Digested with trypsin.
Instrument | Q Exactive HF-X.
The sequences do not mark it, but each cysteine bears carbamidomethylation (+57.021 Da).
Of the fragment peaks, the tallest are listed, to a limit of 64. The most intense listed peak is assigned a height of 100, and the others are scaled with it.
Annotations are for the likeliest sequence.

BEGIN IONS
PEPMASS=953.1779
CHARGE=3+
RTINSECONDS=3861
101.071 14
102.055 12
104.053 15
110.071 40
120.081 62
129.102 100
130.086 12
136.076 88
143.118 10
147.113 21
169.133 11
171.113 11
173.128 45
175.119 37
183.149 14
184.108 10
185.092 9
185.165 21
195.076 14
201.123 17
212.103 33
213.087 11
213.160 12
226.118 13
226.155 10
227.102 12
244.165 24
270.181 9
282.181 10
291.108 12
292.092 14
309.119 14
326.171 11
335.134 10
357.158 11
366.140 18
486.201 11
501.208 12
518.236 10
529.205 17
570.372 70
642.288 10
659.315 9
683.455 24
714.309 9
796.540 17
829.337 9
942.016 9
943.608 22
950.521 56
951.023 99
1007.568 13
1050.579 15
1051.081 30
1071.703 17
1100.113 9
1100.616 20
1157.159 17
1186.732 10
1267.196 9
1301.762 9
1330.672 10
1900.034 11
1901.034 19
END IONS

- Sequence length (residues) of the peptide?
  25 residues in total.

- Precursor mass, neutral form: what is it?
  (m/z − 1.00728) × 3 = 2856.512 Da.

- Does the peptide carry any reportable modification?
  No modifications to list.

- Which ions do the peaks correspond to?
  175.119 y1, 570.372 y5, 683.455 y6, 796.540 y7, 943.608 y8, 1071.703 y9, 1186.732 y10, 1301.762 y11, 1900.034 y16, 950.521 y16^2, 1050.579 y18^2, 1100.113 y19^2, 212.103 b2, 659.315 b6, 942.016 y16-NH3^2, 195.076 b2-NH3, 309.119 b3-NH3, 366.140 b4-NH3, 529.205 b5-NH3, 642.288 b6-NH3, 184.108 a2, 143.118 int. GL-CO, 171.113 int. GL, 173.128 int. SI-CO, 185.165 int. LV-CO, 201.123 int. SI, 213.160 int. LV, 335.134 int. NGY, 357.158 int. PMQ, 486.201 int. PMQE, 714.309 int. PMQELD, 101.071 immonium Q, 102.055 immonium E, 104.053 immonium M, 120.081 immonium F, 136.076 immonium Y, 951.023 y16^2 isotope, 1051.081 y18^2 isotope, 1100.616 y19^2 isotope, 1901.034 y16 isotope

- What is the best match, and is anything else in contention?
  NPNGYLVSIPMQELDDKFIIPGLKR (near certain, 99%)